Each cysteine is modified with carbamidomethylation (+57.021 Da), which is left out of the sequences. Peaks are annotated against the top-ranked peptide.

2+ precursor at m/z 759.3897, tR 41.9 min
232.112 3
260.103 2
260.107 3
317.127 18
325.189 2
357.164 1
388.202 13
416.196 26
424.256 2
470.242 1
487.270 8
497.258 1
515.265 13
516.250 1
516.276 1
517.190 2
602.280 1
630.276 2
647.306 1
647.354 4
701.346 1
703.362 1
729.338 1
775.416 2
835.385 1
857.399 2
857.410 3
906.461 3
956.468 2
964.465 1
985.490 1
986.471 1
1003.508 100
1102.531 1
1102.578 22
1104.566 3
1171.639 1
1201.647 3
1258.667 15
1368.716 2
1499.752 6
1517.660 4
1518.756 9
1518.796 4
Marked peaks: 1003.508 (y8) | 416.196 (b4) | 1102.578 (y9) | 317.127 (b3) | 1258.667 (y11) | 515.265 (b5) | 388.202 (a4) | 487.270 (a5) | 647.354 (y5) | 1201.647 (y10) | 260.107 (b2) | 232.112 (a2) | 906.461 (y7) | 775.416 (y6) | 630.276 (internal PMQCL) | 517.190 (internal PMQC) | 497.258 (b5-H2O)
Proposed peptides:
* CVGVVPMQCLQVK	99%
Formula: C64H112N18O18S3
Explained intensity: 80%
Bonds covered: 7 of 12
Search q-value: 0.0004
Neutral mass: 1516.765 Da

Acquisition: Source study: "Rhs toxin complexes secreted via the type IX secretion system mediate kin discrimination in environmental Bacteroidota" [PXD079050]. Species sampled: Chryseobacterium nematophagum. Experimental condition: material: culture supernatant (secreted proteins); time: overnight culture; extract: TCA precipitation. Proteolysis was carried out with trypsin. Tandem mass spectra were obtained on timsTOF HT.